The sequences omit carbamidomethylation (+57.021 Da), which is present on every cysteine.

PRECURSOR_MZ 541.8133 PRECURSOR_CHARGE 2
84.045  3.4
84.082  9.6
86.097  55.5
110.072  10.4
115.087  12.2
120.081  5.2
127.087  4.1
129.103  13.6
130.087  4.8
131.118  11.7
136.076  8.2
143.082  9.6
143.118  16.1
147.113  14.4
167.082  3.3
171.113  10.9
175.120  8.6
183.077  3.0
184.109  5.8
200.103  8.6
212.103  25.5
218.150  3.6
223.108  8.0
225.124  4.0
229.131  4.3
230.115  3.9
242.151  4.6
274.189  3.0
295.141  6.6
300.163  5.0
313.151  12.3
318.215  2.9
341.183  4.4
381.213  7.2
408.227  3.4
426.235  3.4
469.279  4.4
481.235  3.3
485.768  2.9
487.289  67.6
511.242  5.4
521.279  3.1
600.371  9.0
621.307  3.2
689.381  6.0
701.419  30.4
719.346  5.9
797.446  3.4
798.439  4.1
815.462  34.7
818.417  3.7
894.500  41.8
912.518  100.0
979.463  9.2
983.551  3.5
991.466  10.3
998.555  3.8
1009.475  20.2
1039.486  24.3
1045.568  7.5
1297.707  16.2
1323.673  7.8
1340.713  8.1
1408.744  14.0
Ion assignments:
y9	912.518
y5	487.289
Imm-L/I	86.097
y9-H2O	894.500
y8	815.462
y7	701.419
PN internal	212.103
a2	143.118
y1	147.113
y1-H2O	129.103
PNT internal	313.151
AA-CO internal	115.087
b2	171.113
AA internal	143.082
Imm-K-NH3	84.082
y6	600.371
PNT-H2O internal	295.141
PN-CO internal	184.109
y1-NH3	130.087
y5-H2O	469.279
PTAA internal	341.183
y8-NH3	798.439
y2	218.150
y10	983.551
PNTI internal	426.235
y8-H2O	797.446
Rank 1: VAPNTIPTAAK - near certain
Modifications: none
Formula: C48H83N13O15
Calculated monoisotopic mass: 1081.6132 Da
Error: -1.0 ppm
Intensity explained: 65%
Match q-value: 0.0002
From protein: Branched-chain-amino-acid aminotransferase (ilvE, A0A7H8UEN9)
Protein's organism: Enterobacter cloacae
Observed mass: 1081.612 Da

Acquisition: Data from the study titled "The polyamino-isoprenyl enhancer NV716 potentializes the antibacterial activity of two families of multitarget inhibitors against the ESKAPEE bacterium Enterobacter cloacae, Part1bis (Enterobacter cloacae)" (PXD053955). The sample was obtained from Enterobacter cloacae. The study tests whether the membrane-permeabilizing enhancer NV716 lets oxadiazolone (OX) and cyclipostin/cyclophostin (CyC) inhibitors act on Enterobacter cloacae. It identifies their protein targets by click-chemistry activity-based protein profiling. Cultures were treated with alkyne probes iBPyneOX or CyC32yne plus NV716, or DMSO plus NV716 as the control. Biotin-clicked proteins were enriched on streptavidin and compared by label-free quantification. The digestion used trypsin. Tandem mass spectra were obtained on Q Exactive Plus. Peaks come from MaxQuant's processed lists, in which most multiply charged fragments are given as 1+.